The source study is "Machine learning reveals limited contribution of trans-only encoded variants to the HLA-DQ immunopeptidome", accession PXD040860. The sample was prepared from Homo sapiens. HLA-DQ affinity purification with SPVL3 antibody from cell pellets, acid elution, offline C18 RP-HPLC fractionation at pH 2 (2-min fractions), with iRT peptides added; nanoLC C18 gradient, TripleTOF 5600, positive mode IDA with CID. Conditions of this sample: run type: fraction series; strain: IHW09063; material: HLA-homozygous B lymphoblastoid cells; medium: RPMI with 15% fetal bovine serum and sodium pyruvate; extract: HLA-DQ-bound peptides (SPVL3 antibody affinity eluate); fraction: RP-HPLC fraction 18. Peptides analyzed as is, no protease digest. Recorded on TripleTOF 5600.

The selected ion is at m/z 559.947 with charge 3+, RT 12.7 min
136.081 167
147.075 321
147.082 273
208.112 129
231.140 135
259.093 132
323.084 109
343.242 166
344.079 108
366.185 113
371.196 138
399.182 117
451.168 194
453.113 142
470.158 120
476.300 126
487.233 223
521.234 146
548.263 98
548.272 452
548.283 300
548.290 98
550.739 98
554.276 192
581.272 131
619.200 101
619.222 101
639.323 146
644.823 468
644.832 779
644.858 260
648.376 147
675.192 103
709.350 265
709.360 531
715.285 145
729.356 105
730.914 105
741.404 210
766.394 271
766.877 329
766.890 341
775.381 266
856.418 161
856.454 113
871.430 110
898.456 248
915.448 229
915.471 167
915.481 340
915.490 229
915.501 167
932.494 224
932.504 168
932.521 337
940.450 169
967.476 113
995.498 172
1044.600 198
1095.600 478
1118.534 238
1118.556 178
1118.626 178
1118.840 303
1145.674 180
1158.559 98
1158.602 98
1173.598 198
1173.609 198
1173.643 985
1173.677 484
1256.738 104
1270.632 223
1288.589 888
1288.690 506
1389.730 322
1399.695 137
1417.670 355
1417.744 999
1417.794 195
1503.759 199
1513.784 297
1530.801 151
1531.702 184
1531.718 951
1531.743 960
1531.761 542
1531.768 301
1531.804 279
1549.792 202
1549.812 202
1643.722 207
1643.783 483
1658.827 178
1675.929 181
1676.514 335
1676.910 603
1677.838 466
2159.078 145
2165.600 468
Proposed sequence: LYRDIRDIQDENQ 98%
PTMs: none | Matched intensity: 28% | Protein match: Syntaxin-11 (STX11, O75558) | Organism: Homo sapiens | Neutral mass: 1676.819 Da
Ions assigned: y1 = 147.075; b4 = 548.283; parent-NH3+++ = 554.276; b10++ = 644.832; b11++ = 709.360; b12++ = 766.394; b12++ isotope = 766.890; b7-NH3 = 915.471; b7 = 932.494; b9 = 1173.643; b10-H2O = 1270.632; b10 = 1288.690; a11 = 1389.730; b11-H2O = 1399.695; b11 = 1417.670; a12 = 1503.759; b12-H2O = 1513.784; b12 = 1531.743; parent = 1677.838